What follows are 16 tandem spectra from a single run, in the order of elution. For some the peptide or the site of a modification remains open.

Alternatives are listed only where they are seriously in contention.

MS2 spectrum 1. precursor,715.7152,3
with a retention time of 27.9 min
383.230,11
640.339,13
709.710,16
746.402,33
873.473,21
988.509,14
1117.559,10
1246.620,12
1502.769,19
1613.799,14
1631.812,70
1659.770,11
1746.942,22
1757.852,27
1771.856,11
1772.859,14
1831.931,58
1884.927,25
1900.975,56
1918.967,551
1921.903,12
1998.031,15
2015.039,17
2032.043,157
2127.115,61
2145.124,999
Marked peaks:
709.710	precursor-NH3+++
873.473	y15++
Rank 1: GGAGRPERPGRPGRGPERER with an M+1 precursor [0.25]; or IENALKTIESAN[Deamidated]QQTDKLK [0.05]; or IEN[Deamidated]ALKTIESANQQTDKLK [0.05]; or none of these [0.65]

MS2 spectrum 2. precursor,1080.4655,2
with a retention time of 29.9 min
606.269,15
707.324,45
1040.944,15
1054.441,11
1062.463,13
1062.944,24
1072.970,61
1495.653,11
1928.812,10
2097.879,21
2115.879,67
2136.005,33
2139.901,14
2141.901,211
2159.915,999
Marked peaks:
606.269	y5
707.324	y6
1495.653	y14
2159.915	precursor
Rank 1: VDNALQSGNSQESVTEQDSK and an aluminium ion in place of three protons (+23.958 Da), position not fixed by the fragments [0.40]; or none of these [0.60]

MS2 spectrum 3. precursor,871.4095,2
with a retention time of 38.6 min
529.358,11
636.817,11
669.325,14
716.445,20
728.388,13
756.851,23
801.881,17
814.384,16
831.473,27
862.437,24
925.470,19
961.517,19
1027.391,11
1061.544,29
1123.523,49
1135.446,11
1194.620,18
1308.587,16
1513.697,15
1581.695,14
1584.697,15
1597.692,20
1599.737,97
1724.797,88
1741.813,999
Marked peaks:
716.445	y6
756.851	y13++
831.473	y7
1123.523	y9
1599.737	y14
1741.813	precursor
Rank 1: AASGFNAM[Dioxidation]EDAQTLRK [0.40]; or none of these [0.60]

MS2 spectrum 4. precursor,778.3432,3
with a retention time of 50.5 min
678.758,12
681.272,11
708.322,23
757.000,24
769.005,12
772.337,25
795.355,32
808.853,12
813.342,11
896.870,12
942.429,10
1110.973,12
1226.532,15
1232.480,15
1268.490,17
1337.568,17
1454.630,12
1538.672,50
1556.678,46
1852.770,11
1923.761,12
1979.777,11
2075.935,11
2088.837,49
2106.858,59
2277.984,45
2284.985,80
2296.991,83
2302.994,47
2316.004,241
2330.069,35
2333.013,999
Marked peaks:
681.272	b6
708.322	y7
772.337	precursor-H2O+++
795.355	y8
813.342	b15++
942.429	y9
1226.532	y12-H2O
1538.672	b14
2088.837	y20-H2O
2106.858	y20
2333.013	precursor
Rank 1: LLEGEDAHLSSSQFSSGSQSSR with an aluminium ion in place of three protons (+23.958 Da) (unlocalised) [0.40]; or none of these [0.60]

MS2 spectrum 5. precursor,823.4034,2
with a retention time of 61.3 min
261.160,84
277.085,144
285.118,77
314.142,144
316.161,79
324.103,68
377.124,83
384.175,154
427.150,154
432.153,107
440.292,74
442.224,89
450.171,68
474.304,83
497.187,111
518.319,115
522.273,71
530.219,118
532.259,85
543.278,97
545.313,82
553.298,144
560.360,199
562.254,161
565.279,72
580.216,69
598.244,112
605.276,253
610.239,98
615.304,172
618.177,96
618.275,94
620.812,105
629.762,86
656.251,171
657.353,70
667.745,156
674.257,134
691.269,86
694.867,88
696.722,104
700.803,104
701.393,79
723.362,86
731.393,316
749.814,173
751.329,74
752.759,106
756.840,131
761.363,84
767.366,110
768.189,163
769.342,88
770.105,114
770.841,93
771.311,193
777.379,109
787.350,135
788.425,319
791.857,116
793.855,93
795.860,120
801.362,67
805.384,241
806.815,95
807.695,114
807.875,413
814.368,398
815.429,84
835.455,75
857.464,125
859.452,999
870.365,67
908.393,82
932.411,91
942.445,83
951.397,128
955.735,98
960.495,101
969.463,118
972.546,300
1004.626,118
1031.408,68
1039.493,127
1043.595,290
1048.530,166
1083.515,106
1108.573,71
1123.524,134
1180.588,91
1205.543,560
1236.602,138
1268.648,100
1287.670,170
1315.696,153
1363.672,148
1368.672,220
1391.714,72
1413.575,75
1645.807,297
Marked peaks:
427.150	b6-H2O
545.313	y5
656.251	b9-H2O
731.393	y7
769.342	b10-H2O
787.350	b10
788.425	y8
859.452	y9
972.546	y10
1043.595	y11
1083.515	b14-H2O
1315.696	y15
1645.807	precursor
Rank 1: DSGAGGGTAIAGSVEAVAR [0.90]
Calculated monoisotopic mass: 1644.8067 Da; Species: Homo sapiens

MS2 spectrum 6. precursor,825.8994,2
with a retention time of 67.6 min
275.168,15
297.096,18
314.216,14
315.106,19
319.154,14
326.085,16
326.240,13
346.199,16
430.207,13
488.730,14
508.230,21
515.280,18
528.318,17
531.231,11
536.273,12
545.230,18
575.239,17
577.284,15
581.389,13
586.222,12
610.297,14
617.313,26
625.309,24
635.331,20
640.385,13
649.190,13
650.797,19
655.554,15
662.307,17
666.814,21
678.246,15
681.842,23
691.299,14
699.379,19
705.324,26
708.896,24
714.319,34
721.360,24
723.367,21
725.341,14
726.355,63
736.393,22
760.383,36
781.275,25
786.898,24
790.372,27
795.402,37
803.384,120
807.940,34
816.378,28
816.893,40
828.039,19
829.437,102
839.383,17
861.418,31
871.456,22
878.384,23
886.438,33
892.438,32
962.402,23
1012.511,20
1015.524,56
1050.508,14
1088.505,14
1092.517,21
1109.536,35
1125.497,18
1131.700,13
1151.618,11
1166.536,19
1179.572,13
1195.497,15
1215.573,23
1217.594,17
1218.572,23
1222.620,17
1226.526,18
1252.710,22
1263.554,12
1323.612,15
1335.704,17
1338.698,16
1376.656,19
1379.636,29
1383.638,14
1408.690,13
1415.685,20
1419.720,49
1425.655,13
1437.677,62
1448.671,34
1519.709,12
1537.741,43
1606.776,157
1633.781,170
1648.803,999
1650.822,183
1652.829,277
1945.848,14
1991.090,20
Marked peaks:
275.168	y2
326.240	b3
760.383	y6
790.372	b7
816.893	precursor-H2O++
861.418	y7
1226.526	y10
1263.554	b11
1376.656	b12
1519.709	y13-H2O
1537.741	y13
Rank 1: LLVVDPETDEQLQK with an aluminium ion in place of three protons (+23.958 Da) (unlocalised) [0.25]; or none of these [0.75]

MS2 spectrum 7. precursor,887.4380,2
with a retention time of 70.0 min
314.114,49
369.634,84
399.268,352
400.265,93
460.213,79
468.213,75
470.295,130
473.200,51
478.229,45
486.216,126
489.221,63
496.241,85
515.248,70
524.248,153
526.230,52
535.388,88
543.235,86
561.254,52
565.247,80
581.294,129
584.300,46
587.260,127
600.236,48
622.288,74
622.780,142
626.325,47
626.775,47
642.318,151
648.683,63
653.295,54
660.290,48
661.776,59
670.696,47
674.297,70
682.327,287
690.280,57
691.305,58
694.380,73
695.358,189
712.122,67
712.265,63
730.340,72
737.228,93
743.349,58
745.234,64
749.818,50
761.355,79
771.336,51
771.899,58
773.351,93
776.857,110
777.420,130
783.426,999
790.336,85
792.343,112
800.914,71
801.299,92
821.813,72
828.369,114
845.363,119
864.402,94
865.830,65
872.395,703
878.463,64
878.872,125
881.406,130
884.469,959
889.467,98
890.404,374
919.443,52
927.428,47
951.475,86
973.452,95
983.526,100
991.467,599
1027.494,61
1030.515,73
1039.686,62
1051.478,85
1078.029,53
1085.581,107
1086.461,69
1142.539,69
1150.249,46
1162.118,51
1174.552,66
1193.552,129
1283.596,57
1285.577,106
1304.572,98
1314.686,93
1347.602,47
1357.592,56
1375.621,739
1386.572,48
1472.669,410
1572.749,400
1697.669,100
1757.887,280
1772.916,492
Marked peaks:
399.268	y4
470.295	y5
543.235	b6-H2O
561.254	b6
581.294	internal PSEAPV
783.426	y8
872.395	b9-H2O
884.469	y9
890.404	b9
973.452	b10-H2O
983.526	y10
991.467	b10
1304.572	b13
1314.686	y13
1357.592	b14-H2O
1375.621	b14
1472.669	b15
Rank 1: TETGATETVTPSEAPVLA [0.90]
Calculated monoisotopic mass: 1772.8680 Da; Species: Homo sapiens

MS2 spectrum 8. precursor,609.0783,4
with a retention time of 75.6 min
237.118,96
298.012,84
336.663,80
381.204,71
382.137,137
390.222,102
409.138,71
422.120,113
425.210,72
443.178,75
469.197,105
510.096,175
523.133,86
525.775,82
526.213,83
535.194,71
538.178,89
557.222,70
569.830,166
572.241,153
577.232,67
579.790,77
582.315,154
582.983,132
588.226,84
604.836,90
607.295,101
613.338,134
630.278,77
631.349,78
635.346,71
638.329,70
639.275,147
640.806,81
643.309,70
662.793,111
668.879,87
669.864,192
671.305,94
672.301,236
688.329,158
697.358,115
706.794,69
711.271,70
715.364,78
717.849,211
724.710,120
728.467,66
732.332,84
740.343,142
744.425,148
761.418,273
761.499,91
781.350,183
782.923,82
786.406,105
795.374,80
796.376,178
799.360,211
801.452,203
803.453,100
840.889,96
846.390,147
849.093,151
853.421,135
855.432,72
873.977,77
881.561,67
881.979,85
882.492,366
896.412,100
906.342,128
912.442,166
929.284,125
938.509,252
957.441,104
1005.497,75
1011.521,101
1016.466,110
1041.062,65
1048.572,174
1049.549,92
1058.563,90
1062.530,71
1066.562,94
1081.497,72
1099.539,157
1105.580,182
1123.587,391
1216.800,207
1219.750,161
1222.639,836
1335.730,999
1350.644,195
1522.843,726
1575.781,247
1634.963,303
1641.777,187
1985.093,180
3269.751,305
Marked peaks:
572.241	b6
643.309	a7
671.305	b7
744.425	y7
761.418	y14++
781.350	b8-H2O
799.360	b8
801.452	y8
881.979	y16++
912.442	b9
938.509	y9
1049.549	y10-NH3
1066.562	y10
1081.497	b10-NH3
1105.580	y11-H2O
1123.587	y11
1222.639	y12
1335.730	y13
Rank 1: AGSNNQVQLWLVGQHGEAALGKR [0.90]
Calculated monoisotopic mass: 2432.2673 Da; Species: Homo sapiens

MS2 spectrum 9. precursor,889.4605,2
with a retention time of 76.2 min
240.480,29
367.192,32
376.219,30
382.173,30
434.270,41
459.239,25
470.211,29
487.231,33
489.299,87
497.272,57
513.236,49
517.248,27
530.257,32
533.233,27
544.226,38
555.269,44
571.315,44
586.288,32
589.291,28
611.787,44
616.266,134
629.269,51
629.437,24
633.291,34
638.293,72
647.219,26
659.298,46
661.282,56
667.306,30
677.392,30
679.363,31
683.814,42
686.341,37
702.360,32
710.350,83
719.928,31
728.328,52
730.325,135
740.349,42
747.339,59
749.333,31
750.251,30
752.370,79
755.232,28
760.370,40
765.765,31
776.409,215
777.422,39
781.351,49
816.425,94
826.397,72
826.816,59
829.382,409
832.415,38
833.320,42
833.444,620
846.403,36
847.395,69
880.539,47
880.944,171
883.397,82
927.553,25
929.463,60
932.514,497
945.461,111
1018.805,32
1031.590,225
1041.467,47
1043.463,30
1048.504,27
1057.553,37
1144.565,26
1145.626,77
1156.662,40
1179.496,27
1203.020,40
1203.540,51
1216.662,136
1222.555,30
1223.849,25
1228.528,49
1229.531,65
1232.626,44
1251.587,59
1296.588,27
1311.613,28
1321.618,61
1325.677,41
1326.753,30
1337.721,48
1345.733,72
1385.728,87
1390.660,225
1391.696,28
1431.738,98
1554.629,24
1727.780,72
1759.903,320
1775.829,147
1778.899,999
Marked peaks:
376.219	y3
489.299	y4
616.266	b6-NH3
633.291	b6
679.363	y5
747.339	b7
776.409	y6
816.425	y7-NH3
829.382	b8-NH3
833.444	y7
846.403	b8
880.944	precursor-NH3++
932.514	y8
945.461	b9
1031.590	y9
1145.626	y10
1216.662	y11
1431.738	y13
Rank 1: QFASQANVVGPW[Trp->Kynurenin]IQTK [0.85]; or none of these [0.15]
Calculated monoisotopic mass: 1776.9159 Da; Species: Homo sapiens

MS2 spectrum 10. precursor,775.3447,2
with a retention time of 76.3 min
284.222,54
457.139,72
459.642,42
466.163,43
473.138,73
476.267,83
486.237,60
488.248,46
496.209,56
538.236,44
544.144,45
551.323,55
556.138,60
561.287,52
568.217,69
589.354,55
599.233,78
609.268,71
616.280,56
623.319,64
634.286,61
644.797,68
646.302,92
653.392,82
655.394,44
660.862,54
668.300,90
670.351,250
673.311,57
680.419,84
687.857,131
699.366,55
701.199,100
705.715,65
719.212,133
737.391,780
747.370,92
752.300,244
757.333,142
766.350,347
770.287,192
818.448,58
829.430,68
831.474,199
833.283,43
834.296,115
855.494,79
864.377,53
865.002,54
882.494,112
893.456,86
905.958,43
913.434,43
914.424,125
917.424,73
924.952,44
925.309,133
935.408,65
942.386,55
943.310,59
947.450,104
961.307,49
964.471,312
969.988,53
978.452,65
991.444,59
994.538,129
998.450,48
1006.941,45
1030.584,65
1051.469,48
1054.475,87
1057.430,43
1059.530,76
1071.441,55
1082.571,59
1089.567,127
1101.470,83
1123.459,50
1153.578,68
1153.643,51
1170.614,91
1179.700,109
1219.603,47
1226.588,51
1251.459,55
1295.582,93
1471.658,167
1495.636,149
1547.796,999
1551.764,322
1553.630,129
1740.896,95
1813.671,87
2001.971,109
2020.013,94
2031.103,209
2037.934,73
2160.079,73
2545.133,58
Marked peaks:
476.267	y4
556.138	b5
589.354	y5
646.302	y11++
701.199	b6-H2O
719.212	b6
766.350	precursor-H2O++
831.474	y7
943.310	b8-H2O
994.538	y8
Rank 1: EEASDYLELDTIK with an aluminium ion in place of three protons (+23.958 Da); the site is not settled [0.40]; or none of these [0.60]

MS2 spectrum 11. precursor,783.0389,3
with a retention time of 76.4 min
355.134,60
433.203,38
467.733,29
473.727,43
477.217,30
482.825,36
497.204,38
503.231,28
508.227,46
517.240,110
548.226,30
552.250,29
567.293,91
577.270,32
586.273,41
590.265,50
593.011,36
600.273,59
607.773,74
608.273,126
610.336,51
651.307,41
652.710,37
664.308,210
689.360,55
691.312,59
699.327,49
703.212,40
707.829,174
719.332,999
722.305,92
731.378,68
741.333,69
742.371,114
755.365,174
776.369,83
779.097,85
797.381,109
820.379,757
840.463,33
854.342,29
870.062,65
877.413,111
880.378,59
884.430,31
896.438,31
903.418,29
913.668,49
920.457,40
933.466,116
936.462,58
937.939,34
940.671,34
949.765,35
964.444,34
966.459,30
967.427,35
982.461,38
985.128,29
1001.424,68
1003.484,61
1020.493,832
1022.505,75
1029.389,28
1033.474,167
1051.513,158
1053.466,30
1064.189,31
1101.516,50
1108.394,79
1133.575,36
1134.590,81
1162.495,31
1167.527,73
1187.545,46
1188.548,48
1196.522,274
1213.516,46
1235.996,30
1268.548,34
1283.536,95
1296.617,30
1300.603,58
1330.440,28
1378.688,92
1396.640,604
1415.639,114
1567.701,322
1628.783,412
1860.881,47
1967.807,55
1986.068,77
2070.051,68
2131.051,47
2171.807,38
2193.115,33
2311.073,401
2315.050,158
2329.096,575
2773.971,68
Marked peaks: -
Rank 1: none found

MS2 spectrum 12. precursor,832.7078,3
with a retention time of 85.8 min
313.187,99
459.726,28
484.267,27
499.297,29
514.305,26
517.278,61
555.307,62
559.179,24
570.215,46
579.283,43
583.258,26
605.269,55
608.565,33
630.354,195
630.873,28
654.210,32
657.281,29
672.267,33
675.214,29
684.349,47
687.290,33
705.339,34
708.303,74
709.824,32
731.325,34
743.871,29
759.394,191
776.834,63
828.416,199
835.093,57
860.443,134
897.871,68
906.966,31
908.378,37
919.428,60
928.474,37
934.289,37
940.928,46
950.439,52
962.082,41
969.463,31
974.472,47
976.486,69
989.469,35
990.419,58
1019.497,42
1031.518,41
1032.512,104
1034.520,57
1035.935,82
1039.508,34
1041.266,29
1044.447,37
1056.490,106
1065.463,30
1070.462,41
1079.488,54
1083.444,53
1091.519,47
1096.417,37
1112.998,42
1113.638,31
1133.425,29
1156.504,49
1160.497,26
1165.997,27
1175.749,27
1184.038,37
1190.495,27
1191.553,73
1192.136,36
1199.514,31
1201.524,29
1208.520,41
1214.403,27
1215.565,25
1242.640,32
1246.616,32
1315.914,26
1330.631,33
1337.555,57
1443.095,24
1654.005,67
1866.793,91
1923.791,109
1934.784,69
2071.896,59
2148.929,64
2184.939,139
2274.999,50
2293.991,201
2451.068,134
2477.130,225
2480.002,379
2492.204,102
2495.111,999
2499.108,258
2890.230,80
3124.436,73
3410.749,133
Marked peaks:
313.187	b3
517.278	y4
555.307	b5
630.354	y5
708.303	b6
759.394	y6
860.443	y7
950.439	b8
974.472	y8
1031.518	y9
1035.935	y17++
1079.488	b9
1156.504	y19++
1190.495	b10-H2O
1208.520	b10
1337.555	b11
1866.793	b16
1923.791	y16-H2O
2293.991	y19-H2O
Rank 1: IAQLEEELEEEQGNTELINDR + an aluminium ion in place of three protons (+23.958 Da) (site open) [0.90]
Species: Homo sapiens

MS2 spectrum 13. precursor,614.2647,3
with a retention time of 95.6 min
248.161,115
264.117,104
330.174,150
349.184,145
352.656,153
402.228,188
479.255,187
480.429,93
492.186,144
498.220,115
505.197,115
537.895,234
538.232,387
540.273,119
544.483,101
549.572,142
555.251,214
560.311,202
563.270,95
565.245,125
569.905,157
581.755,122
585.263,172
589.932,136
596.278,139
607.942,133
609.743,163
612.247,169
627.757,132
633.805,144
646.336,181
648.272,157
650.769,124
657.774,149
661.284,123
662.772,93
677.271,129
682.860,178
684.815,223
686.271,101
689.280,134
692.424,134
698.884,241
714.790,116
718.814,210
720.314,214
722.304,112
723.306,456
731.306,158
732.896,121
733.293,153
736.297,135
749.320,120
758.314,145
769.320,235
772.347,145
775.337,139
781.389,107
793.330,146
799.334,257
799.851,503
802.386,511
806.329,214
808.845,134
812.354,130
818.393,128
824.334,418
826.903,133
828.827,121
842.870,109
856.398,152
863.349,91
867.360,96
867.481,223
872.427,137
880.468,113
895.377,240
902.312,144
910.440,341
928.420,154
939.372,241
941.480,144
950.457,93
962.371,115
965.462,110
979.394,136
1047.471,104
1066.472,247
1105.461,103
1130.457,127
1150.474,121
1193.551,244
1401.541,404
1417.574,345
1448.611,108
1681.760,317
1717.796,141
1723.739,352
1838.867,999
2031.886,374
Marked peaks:
264.117	y3
650.769	b11-NH3++
677.271	y6
749.320	y13++
799.851	y14++
806.329	y7-H2O
824.334	y7
856.398	y15++
895.377	y8
928.420	b8-H2O
Rank 1: ELTEEKESAFEFLSSA + an aluminium ion in place of three protons (+23.958 Da) (site open) [0.40]; or none of these [0.60]

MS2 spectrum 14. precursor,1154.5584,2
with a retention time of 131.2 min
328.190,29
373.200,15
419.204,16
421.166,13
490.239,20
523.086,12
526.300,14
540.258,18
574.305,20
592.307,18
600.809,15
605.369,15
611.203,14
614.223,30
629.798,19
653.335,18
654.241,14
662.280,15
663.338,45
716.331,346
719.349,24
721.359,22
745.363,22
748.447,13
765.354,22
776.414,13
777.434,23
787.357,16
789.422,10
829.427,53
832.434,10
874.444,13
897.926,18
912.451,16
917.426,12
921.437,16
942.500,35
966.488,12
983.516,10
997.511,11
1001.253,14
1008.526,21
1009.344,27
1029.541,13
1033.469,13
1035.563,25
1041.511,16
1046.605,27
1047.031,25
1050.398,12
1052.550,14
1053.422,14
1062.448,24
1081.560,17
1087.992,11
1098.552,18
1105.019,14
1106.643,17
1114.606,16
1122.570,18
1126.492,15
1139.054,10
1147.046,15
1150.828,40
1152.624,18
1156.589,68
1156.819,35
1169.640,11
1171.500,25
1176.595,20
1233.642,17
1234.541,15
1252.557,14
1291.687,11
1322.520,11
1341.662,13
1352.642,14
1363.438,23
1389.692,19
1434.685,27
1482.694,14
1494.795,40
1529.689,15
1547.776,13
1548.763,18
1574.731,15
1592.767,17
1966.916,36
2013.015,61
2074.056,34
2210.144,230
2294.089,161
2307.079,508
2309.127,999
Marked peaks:
419.204	y3
490.239	y4
592.307	b7-H3PO4
653.335	y11++
663.338	b8-H3PO4
716.331	y6
776.414	b9-H3PO4
829.427	y7
942.500	y8
1029.541	y9
1041.511	y19-H3PO4++
1176.595	y10
1434.685	y12
1494.795	b15-H3PO4
1547.776	y13
1574.731	b15-H2O
1592.767	b15
2013.015	y18
Rank 1: GAS[Phospho]PPISAIEEFSIIPEAPM[Oxidation]R [0.65]; or GAS[Phospho]PPISAIEEFSIIPEAP[Oxidation]MR [0.10]; or none of these [0.25]

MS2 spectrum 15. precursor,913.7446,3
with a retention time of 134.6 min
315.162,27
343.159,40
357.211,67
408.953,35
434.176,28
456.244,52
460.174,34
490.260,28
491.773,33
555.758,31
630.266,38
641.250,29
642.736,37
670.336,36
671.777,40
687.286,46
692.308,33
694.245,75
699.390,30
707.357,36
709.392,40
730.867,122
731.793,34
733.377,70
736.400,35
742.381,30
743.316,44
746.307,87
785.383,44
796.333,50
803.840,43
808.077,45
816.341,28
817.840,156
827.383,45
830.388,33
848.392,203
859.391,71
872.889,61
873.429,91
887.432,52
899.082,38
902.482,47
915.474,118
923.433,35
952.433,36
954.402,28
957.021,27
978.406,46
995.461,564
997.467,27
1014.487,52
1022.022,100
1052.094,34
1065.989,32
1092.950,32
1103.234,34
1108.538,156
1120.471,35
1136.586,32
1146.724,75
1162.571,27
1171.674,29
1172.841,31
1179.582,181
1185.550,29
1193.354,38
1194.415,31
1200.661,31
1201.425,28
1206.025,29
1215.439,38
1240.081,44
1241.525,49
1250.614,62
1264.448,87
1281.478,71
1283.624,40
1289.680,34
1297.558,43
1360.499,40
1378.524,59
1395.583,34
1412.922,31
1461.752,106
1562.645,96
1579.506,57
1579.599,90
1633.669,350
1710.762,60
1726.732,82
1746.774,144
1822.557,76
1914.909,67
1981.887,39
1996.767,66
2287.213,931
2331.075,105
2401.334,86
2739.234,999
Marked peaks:
730.867	y13++
733.377	y6
830.388	y7-H2O
848.392	y7
954.402	b9
995.461	y8
1014.487	y18++
1108.538	y9
1162.571	y10-NH3
1179.582	y10
1250.614	y11
1914.909	y17
2331.075	y21
2739.234	precursor
Rank 1: SSSFSDTLEESSPIAAIFDTENLEK with a sodium ion in place of a proton (+21.982 Da); the site is not settled [0.40]; or none of these [0.60]

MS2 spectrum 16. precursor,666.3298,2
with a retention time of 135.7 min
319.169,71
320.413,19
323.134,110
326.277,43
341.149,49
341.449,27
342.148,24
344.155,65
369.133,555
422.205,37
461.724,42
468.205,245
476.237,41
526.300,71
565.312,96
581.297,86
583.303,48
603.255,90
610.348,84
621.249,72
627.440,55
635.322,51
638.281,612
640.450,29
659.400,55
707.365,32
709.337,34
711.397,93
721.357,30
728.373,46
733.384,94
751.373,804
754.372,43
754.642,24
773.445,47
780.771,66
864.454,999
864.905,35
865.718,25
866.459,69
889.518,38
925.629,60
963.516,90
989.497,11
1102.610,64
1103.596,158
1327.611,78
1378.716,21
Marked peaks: -
Rank 1: no reliable match

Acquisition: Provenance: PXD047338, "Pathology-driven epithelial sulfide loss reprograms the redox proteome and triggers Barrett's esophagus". The sample was prepared from Homo sapiens. Biopsies lysed in HEN buffer with NBF-Cl; persulfidated proteins enriched (dimedone-based switch) or total proteome after methanol/chloroform precipitation; trypsin digestion, HLB desalting; nanoLC C18 gradient, timsTOF Pro 2 PASEF DDA; PEAKS Online. The sample: material: esophageal biopsy. Cleavage enzyme: trypsin. Mass spectrometer: timsTOF Pro 2.